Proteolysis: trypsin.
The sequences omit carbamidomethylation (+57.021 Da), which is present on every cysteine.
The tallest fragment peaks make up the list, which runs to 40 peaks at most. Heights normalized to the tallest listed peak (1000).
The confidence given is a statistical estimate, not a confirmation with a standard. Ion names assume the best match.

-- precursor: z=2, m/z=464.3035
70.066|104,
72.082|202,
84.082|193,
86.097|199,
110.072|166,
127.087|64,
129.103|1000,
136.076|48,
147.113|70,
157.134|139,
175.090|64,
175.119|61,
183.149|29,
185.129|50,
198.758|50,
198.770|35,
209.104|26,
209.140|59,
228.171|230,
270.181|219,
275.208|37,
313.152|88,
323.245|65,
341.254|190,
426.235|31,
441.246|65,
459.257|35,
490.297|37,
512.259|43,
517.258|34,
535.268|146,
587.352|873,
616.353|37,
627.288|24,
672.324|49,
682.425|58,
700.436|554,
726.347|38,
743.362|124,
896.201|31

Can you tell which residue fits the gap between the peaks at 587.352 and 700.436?
The gap is 113.084, which matches leucine or isoleucine (L/I), residue mass 113.084.

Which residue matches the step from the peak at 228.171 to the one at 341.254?
The difference is 113.083, which corresponds to leucine or isoleucine (L/I), residue mass 113.084.

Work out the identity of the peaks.
129.103 -> y1-H2O+ | 587.352 -> y6+ | 700.436 -> y7+ | 228.171 -> b2+ | 72.082 -> imm V | 86.097 -> imm L/I | 84.082 -> imm K-NH3 | 341.254 -> b3+ | 70.066 -> imm P | 313.152 -> internal PSGA | 147.113 -> y1+ | 441.246 -> internal PSGAK | 323.245 -> b3-H2O+ | 682.425 -> y7-H2O+ | 275.208 -> y2+ | 490.297 -> y5+

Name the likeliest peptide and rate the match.
- VKLPSGAKK: very strong, 99%

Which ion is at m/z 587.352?
mz=587.352; ion=y6+; description=the last 6 residues (PSGAKK), charge 1+